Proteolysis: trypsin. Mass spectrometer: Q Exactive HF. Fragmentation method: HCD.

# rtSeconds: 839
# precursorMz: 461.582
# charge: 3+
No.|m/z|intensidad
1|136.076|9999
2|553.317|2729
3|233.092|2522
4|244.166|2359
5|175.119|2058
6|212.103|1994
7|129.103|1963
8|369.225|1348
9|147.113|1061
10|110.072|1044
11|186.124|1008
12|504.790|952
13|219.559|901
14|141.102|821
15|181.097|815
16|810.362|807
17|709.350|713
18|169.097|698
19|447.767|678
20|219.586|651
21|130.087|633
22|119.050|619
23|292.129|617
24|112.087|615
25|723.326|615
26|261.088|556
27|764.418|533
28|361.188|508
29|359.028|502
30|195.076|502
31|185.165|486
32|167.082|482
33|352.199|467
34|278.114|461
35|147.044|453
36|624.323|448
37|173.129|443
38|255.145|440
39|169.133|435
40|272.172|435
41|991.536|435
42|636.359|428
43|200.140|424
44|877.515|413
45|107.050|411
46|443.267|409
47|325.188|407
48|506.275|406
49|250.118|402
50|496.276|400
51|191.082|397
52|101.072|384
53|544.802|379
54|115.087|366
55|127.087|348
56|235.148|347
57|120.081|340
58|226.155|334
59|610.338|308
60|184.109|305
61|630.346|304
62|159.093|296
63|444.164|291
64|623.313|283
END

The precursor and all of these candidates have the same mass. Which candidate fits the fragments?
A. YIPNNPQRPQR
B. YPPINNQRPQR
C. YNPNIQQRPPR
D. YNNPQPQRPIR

Candidate C: YNPNIQQRPPR. Counting the matched b and y ions gives 2 for A, 2 for B, 8 for C and 5 for D.

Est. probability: 99%
Assignments:
Imm-Q	101.072
Imm-R-NH3	112.087
Imm-Y	136.076
y1	175.119
int NP-CO	184.109
int NP	212.103
a2	250.118
y2-NH3	255.145
b2-NH3	261.088
y2	272.172
b2	278.114
int PNI	325.188
y3-NH3	352.199
y3	369.225
y7^2	447.767
y8-NH3^2	496.276
y8^2	504.790
y9-NH3^2	544.802
y9^2	553.317
y10^2	610.338
y5-NH3	636.359
y6-NH3	764.418
y8-NH3	991.536